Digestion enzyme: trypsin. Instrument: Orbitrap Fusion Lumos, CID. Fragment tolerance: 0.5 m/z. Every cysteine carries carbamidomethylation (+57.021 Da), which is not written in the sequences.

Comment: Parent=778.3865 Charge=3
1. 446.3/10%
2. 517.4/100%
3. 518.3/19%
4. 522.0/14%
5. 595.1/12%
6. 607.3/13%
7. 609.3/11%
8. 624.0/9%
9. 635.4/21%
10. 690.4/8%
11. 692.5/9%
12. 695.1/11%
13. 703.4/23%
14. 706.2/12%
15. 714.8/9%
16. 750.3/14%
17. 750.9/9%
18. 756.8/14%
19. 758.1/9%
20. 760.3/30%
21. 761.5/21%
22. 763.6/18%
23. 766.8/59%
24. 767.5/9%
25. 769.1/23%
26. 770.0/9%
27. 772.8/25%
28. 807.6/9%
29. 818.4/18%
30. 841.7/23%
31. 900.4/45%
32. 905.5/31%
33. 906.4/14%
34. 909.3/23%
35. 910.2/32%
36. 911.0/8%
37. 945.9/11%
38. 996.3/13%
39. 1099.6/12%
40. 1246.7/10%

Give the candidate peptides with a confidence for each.
* QTLTAHGVHAAFGHSDADAGITR, 99%

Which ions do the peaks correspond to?
446.3 [y4], 517.4 [y5], 518.3 [y5 13C], 522.0 [y10++], 607.3 [y18+++], 624.0 [y12++], 635.4 [b6-NH3], 695.1 [y14++], 703.4 [y7], 763.6 [y15++], 818.4 [y8], 841.7 [y17++], 905.5 [y9], 906.4 [y9 13C], 910.2 [y18++], 945.9 [y19++], 996.3 [y20++], 1099.6 [y11], 1246.7 [y12]

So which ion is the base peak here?
mz=517.4; ion=y5; description=the last 5 residues (AGITR), charge 1+